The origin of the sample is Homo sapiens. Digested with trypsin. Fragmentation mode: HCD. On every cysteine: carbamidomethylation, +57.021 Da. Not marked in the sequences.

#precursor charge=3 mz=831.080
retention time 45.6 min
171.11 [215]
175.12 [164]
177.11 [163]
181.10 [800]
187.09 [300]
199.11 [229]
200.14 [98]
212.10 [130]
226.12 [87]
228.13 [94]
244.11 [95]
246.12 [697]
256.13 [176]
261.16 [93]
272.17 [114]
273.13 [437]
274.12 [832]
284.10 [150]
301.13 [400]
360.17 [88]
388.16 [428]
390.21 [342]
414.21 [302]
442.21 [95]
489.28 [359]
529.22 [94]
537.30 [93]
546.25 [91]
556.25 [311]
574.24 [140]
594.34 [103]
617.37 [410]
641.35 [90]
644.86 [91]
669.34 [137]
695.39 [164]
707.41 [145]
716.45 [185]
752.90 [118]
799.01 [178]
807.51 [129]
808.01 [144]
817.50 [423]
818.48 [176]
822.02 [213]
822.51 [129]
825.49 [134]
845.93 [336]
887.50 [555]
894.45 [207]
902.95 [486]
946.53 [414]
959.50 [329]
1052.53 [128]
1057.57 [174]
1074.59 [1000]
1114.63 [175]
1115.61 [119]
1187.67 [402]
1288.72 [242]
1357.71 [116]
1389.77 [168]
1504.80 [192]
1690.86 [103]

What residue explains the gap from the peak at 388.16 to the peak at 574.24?
A residue mass of 186.08, that of tryptophan (W), matches the observed gap of 186.08.

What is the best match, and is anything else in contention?
SWNWLNGEDTTIQETVKVNTR - near certain, 99%

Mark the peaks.
175.12 -> y1 | 390.21 -> y3 | 489.28 -> y4 | 617.37 -> y5 | 716.45 -> y6 | 817.50 -> y7 | 946.53 -> y8 | 1074.59 -> y9 | 1187.67 -> y10 | 594.34 -> y10 2+ | 1288.72 -> y11 | 644.86 -> y11 2+ | 1389.77 -> y12 | 695.39 -> y12 2+ | 1504.80 -> y13 | 752.90 -> y13 2+ | 1690.86 -> y15 | 845.93 -> y15 2+ | 902.95 -> y16 2+ | 959.50 -> y17 2+ | 1052.53 -> y18 2+ | 274.12 -> b2 | 388.16 -> b3 | 574.24 -> b4 | 1057.57 -> y9-NH3 | 894.45 -> y16-NH3 2+ | 246.12 -> a2 | 360.17 -> a3 | 546.25 -> a4 | 200.14 -> internal-LN-CO | 228.13 -> internal-LN | 273.13 -> internal-WN-CO | 301.13 -> internal-WN | 414.21 -> internal-NWL